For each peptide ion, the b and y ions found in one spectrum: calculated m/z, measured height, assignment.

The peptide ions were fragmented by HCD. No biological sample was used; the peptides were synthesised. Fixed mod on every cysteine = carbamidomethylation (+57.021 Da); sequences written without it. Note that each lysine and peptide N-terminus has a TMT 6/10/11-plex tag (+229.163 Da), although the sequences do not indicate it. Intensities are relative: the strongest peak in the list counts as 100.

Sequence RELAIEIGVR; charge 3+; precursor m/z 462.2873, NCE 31
1. (175.119 53) (y1+)
2. (193.639 9) (b1++)
3. (222.650 2) (y4++)
4. (258.161 23) (b2++)
5. (274.187 3) (y2+)
6. (314.703 11) (b3++)
7. (331.209 30) (y3+)
8. (343.713 3) (y6++)
9. (350.221 23) (b4++)
10. (406.763 22) (b5++)
11. (444.293 54) (y4+)
12. (471.285 74) (b6++)
13. (527.827 17) (b7++)
14. (556.337 100) (b8++)
15. (573.336 64) (y5+)
16. (605.871 24) (b9++)
17. (686.420 26) (y6+)
18. (699.435 10) (b4+)
19. (757.457 17) (y7+)
20. (812.519 4) (b5+)
21. (870.541 12) (y8+)
22. (941.562 13) (b6+)
23. (999.583 4) (y9+)
24. (1111.667 15) (b8+)

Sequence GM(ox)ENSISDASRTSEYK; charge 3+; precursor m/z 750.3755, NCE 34
1. (539.339 20) (y2+)
2. (585.819 100) (y8++)
3. (856.461 10) (y5+)
4. (1079.488 10) (b8+)

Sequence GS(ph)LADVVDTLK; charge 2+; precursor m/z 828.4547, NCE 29
1. (287.192 9) (b1+)
2. (376.276 100) (y1+)
3. (454.190 29) (b2+)
4. (489.360 30) (y2+)
5. (590.407 71) (y3+)
6. (638.311 17) (b4+)
7. (705.434 20) (y4+)
8. (753.338 36) (b5+)
9. (804.503 29) (y5+)
10. (852.407 18) (b6+)
11. (903.571 42) (y6+)
12. (951.475 16) (b7+)
13. (1018.598 20) (y7+)
14. (1066.502 19) (b8+)
15. (1089.635 19) (y8+)
16. (1202.719 29) (y9+)
17. (1280.634 7) (b10+)

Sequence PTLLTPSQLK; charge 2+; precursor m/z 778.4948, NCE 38
1. (327.223 4) (b1+)
2. (376.276 84) (y1+)
3. (428.271 71) (b2+)
4. (489.360 30) (y2+)
5. (508.321 1) (y7++)
6. (541.355 82) (b3+)
7. (617.418 11) (y3+)
8. (654.439 68) (b4+)
9. (704.450 8) (y4+)
10. (755.486 59) (b5+)
11. (801.503 100) (y5+)
12. (902.551 33) (y6+)
13. (939.571 3) (b7+)
14. (1015.635 19) (y7+)
15. (1067.630 6) (b8+)
16. (1128.719 6) (y8+)
17. (1180.714 4) (b9+)
18. (1229.767 3) (y9+)

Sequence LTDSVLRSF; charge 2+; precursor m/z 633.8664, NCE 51
1. (166.086 15) (y1+)
2. (253.118 7) (y2+)
3. (343.254 24) (b1+)
4. (409.219 5) (y3+)
5. (444.302 11) (b2+)
6. (522.303 3) (y4+)
7. (559.329 100) (b3+)
8. (621.372 2) (y5+)
9. (646.361 64) (b4+)
10. (708.404 14) (y6+)
11. (745.429 10) (b5+)
12. (858.513 3) (b6+)
13. (924.479 2) (y8+)

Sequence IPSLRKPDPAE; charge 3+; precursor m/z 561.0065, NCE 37
1. (316.150 31) (y3+)
2. (343.254 62) (b1+)
3. (398.766 8) (b5++)
4. (527.339 23) (b3+)
5. (669.883 100) (y10++)
6. (683.435 23) (b8++)

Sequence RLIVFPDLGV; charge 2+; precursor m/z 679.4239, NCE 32
1. (118.086 2) (y1+)
2. (175.108 6) (y2+)
3. (288.192 3) (y3+)
4. (386.271 2) (b1+)
5. (429.792 10) (b5++)
6. (478.318 5) (b6++)
7. (500.271 10) (y5+)
8. (535.832 100) (b7++)
9. (592.374 19) (b8++)
10. (612.439 3) (b3+)
11. (620.884 18) (b9++)
12. (647.340 4) (y6+)
13. (711.508 6) (b4+)
14. (858.576 8) (b5+)
15. (1070.656 7) (b7+)
16. (1183.740 1) (b8+)

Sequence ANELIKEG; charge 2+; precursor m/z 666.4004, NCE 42
1. (301.207 42) (b1+)
2. (415.250 29) (b2+)
3. (516.300 39) (y7++)
4. (544.293 100) (b3+)
5. (562.340 54) (y3+)
6. (564.363 16) (b6++)
7. (628.884 7) (b7++)
8. (657.377 94) (b4+)
9. (675.424 26) (y4+)
10. (770.461 49) (b5+)
11. (788.508 23) (y5+)
12. (917.551 9) (y6+)
13. (1031.593 10) (y7+)

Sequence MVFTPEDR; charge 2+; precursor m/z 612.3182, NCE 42
1. (175.119 100) (y1+)
2. (290.146 47) (y2+)
3. (361.211 55) (b1+)
4. (460.279 44) (b2+)
5. (516.241 16) (y4+)
6. (607.348 31) (b3+)
7. (617.289 4) (y5+)
8. (708.395 19) (b4+)
9. (764.357 7) (y6+)
10. (863.426 8) (y7+)
11. (934.491 2) (b6+)
12. (1049.517 4) (b7+)

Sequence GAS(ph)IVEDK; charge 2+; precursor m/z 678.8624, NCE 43
1. (287.192 44) (b1+)
2. (358.229 33) (b2+)
3. (376.276 100) (y1+)
4. (491.303 26) (y2+)
5. (620.345 22) (y3+)
6. (719.414 17) (y4+)
7. (832.498 6) (y5+)

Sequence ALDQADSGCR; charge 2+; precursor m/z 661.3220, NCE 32
1. (175.119 19) (y1+)
2. (301.207 16) (b1+)
3. (414.291 5) (b2+)
4. (479.203 100) (y4+)
5. (529.318 44) (b3+)
6. (657.377 8) (b4+)
7. (665.267 6) (y6+)
8. (728.414 9) (b5+)
9. (793.326 42) (y7+)
10. (843.441 81) (b6+)
11. (908.353 7) (y8+)
12. (930.473 8) (b7+)
13. (987.494 7) (b8+)
14. (1021.437 12) (y9+)
15. (1147.525 10) (b9+)

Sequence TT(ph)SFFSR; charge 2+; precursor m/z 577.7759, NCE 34
1. (175.119 57) (y1+)
2. (262.151 17) (y2+)
3. (331.218 23) (b1+)
4. (409.219 17) (y3+)
5. (512.232 18) (b2+)
6. (556.288 16) (y4+)
7. (599.264 4) (b3+)
8. (643.320 100) (y5+)
9. (746.332 14) (b4+)
10. (893.401 10) (b5+)

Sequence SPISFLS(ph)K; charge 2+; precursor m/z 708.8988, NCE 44
1. (317.202 100) (b1+)
2. (376.276 45) (y1+)
3. (414.255 4) (b2+)
4. (527.339 20) (b3+)
5. (614.371 33) (b4+)
6. (761.440 15) (b5+)
7. (874.524 7) (b6+)

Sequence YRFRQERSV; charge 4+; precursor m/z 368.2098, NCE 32
1. (118.086 15) (y1+)
2. (205.118 13) (y2+)
3. (275.171 100) (b2++)
4. (284.840 32) (b4+++)
5. (327.526 11) (b5+++)
6. (348.705 19) (b3++)
7. (370.540 38) (b6+++)
8. (387.714 11) (y6++)
9. (393.234 32) (b1+)
10. (422.574 23) (b7+++)
11. (426.756 26) (b4++)
12. (451.584 19) (b8+++)
13. (461.249 53) (y7++)
14. (490.262 21) (y4+)
15. (555.306 36) (b6++)
16. (618.321 25) (y5+)